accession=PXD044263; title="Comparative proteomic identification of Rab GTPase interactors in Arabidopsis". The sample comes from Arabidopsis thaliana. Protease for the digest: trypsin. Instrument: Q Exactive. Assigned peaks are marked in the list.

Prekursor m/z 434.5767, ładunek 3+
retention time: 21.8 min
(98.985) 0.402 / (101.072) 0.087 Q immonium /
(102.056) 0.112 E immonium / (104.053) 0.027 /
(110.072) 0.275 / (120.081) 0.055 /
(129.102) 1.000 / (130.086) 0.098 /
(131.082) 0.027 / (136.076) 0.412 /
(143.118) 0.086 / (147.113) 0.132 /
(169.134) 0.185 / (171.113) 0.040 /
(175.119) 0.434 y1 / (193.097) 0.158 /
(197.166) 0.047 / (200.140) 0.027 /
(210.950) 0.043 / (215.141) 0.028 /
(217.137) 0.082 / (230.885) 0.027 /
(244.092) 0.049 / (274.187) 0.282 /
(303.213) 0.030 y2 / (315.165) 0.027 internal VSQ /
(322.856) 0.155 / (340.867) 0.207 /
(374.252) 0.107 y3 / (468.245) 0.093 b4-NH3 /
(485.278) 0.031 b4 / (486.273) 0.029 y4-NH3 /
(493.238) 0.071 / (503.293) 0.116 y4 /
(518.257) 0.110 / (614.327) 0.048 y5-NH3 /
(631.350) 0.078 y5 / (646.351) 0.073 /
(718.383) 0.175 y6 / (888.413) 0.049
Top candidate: KIENVSQEAKR
Confidence: confident, 99%
Modified residues: none | Error: -1.3 ppm | Explained intensity: 25% | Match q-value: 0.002 | Order not shown by the fragments: K1-N4